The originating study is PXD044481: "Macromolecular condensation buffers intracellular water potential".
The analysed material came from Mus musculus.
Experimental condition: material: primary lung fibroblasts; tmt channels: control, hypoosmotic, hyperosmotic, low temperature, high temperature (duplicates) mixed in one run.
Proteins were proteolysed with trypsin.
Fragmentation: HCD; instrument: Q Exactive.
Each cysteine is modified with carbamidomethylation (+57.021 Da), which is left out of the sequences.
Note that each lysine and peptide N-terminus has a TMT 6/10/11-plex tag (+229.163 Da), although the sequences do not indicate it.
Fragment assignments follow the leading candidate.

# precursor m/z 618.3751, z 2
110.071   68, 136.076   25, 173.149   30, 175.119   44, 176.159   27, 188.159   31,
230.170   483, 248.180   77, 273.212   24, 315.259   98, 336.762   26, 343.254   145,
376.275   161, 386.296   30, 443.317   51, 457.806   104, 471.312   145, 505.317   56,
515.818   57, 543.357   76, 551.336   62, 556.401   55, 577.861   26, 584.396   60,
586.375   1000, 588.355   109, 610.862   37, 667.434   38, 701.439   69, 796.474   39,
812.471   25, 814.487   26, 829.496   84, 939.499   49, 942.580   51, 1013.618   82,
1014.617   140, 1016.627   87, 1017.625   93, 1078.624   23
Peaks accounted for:
* 230.170 = whole tag
* 273.212 = a1
* 376.275 = y1
* 443.317 = a3
* 471.312 = b3
* 505.317 = y2
* 556.401 = a4
* 584.396 = b4
* 586.375 = parent-CH4SO^2
* 588.355 = y3-CH4SO
* 667.434 = b5-CH4SO
* 701.439 = y4-CH4SO
* 796.474 = b6-CH4SO
Match: AGLLM(ox)EK
Match confidence: 0.90
Calculated monoisotopic mass: 1234.7361 Da | Intensity explained: 59% | Cleavages seen: 4 of 6 | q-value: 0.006 | Stretches of unproven order: A1-L3